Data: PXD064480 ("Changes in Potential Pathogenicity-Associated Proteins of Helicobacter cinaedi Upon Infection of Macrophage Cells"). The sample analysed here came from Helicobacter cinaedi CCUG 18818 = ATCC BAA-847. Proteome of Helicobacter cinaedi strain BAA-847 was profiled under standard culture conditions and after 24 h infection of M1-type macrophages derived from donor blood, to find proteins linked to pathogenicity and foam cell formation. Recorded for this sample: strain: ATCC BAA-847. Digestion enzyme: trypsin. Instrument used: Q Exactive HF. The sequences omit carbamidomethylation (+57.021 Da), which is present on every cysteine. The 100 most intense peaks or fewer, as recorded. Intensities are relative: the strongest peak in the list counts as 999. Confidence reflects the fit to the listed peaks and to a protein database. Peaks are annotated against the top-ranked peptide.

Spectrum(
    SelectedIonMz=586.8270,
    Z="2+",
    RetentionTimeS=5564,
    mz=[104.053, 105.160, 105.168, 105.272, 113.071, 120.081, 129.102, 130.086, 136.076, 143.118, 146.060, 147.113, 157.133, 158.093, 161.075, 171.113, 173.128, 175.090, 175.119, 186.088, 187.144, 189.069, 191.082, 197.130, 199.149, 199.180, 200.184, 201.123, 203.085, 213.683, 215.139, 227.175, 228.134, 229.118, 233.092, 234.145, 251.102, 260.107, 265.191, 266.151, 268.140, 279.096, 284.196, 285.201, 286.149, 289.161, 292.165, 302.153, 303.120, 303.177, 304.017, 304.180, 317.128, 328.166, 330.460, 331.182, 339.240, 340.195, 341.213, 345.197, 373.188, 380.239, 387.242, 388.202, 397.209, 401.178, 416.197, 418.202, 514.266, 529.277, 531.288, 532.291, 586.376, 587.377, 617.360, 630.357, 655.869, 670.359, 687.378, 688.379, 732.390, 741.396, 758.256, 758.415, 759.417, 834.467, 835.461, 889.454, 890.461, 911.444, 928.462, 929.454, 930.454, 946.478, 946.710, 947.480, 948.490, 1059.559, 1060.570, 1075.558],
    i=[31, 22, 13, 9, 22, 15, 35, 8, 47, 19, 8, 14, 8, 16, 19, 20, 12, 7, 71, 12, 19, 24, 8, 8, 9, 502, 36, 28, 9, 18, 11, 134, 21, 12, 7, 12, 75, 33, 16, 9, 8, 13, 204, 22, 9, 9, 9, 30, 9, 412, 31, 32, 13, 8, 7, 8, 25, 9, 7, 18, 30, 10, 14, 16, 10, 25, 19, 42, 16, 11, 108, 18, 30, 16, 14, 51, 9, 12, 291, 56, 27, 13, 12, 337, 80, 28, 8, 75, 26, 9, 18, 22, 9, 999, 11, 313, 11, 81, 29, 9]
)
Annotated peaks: 175.119 -> y1 +R, 303.177 -> y3 +GA, 418.202 -> y4 +D, 531.288 -> y5 +L, 630.357 -> y6 +V, 687.378 -> y7 +G, 758.415 -> y8 +A, 889.454 -> y9 +M, 946.478 -> y10 +G, 1059.559 -> y11 +I, 227.175 -> b2 +II, 284.196 -> b3 +G, 158.093 -> y1-NH3, 286.149 -> y3-NH3, 401.178 -> y4-NH3, 514.266 -> y5-NH3, 741.396 -> y8-NH3, 928.462 -> y10-H2O, 929.454 -> y10-NH3, 199.180 -> a2, 143.118 -> int. IG-CO, 161.075 -> int. GM-CO, 171.113 -> int. IG, 175.090 -> int. MA-CO, 189.069 -> int. GM, 201.123 -> int. LD-CO, 203.085 -> int. MA, 228.134 -> int. AGV, 229.118 -> int. LD, 260.107 -> int. GMA, 302.153 -> int. IGM, 317.128 -> int. GMAG, 373.188 -> int. IGMA, 104.053 -> imm M, 200.184 -> a2 isotope, 285.201 -> b3 isotope, 304.180 -> y3 isotope, 532.291 -> y5 isotope, 688.379 -> y7 isotope, 759.417 -> y8 isotope, 890.461 -> y9 isotope, 930.454 -> y10-NH3 isotope, 947.480 -> y10 isotope, 948.490 -> y10 2nd isotope, 1060.570 -> y11 isotope
Possible peptides:
1) IIGMAGVLDGAR (99%)
Molecular formula: C50H89N15O15S | Cleavages seen: 10 of 11 | Species: Helicobacter cinaedi | Observed mass: 1171.639 Da